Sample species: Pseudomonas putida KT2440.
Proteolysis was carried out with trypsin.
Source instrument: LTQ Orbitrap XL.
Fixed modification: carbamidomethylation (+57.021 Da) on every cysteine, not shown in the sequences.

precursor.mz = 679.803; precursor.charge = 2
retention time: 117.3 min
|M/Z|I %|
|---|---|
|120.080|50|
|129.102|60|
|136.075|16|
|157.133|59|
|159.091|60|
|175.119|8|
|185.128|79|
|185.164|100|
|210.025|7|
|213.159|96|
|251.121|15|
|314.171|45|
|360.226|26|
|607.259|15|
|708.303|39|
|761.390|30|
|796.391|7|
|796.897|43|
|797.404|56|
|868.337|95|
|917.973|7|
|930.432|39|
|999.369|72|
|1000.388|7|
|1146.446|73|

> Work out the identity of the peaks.
175.12 is y1+ | 607.26 is y5+ | 708.30 is y6+ | 868.34 is y7+ | 999.37 is y8+ | 1146.45 is y9+ | 213.16 is b2+ | 360.23 is b3+ | 185.16 is a2+ | 120.08 is imm(F)

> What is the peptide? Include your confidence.
VLFMCTANSCR (confidence 99%)